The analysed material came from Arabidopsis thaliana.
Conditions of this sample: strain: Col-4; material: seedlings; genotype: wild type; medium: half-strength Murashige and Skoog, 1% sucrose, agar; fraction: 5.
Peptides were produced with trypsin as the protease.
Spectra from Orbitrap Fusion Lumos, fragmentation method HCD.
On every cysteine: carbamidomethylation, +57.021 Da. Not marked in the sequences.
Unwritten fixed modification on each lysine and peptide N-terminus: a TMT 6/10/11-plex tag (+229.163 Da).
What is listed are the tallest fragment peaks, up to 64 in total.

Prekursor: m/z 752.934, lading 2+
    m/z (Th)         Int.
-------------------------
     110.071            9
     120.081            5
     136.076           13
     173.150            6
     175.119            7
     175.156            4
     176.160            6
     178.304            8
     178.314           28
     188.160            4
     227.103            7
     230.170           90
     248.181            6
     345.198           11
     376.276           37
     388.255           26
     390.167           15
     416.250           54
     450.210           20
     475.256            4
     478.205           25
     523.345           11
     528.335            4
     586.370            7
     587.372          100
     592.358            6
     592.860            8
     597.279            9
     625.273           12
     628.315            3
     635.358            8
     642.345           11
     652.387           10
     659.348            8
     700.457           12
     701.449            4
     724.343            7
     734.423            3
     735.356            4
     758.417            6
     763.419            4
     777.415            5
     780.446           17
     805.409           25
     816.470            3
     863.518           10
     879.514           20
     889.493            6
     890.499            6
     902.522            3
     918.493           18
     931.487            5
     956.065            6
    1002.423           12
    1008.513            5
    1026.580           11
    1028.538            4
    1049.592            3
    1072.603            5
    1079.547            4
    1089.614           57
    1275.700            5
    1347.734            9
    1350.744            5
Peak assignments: 376.276 = y1 +K, 587.372 = y3 +PN, 700.457 = y4 +I, 863.518 = y5 +Y, 1089.614 = y7 +PE, 416.250 = b1 +W, 642.345 = b3 +PE, 805.409 = b4 +Y, 918.493 = b5 +I, 388.255 = a1, 777.415 = a4, 890.499 = a5, 227.103 = int PE, 390.167 = int PEY, 136.076 = immonium Y, 230.170 = cleaved tag
Proposed peptide: WPEYIPNK (medium, 65%); or WPEYLPNK (very low, 35%)